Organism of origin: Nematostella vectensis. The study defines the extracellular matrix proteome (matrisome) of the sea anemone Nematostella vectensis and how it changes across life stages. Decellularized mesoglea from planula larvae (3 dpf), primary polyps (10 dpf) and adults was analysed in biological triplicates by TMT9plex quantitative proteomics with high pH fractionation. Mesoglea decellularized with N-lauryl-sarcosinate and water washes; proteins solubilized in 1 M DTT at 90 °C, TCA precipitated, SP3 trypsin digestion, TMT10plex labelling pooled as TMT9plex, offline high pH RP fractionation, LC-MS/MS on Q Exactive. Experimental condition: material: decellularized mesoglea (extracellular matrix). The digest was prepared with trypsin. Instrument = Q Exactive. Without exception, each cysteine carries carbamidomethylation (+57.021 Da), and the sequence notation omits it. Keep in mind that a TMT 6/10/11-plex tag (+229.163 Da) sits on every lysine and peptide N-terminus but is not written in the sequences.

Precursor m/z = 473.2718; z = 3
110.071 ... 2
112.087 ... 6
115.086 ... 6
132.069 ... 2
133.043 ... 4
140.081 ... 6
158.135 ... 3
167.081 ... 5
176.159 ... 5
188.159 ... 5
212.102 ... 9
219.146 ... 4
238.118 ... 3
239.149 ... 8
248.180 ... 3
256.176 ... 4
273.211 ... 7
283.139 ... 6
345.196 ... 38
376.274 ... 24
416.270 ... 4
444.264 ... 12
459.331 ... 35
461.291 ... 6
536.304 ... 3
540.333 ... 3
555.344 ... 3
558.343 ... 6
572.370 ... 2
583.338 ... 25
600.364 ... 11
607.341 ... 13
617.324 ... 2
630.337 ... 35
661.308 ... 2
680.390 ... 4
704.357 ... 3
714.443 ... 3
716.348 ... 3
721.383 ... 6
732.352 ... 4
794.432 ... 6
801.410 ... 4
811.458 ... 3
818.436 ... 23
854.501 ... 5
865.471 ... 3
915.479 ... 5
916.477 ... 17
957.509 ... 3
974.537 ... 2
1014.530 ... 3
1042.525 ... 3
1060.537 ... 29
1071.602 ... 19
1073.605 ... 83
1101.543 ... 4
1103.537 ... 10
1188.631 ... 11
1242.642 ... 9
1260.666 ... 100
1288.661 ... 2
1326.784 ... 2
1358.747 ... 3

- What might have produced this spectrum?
  DVRPNACK
Confidence: very strong
Not ruled out: n/a

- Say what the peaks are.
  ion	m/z
y1	376.274
y2	536.304
y3	607.341
y4	721.383
y5	818.436
y6	974.537
y7	1073.605
b1	345.196
b2	444.264
b3	600.364
b5	811.458
b7	1042.525
y4-NH3	704.357
y5-NH3	801.410
y6-NH3	957.509
b3-NH3	583.338
b4-NH3	680.390
b5-NH3	794.432
b6-NH3	865.471
a2	416.270
a3	572.370
a7	1014.530
PN internal	212.102
VR internal	256.176
PNA internal	283.139
Imm-R-NH3	112.087
Imm-C(cam)	133.043

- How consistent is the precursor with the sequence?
  m/z (calc) = 473.2710; error = +1.6 ppm.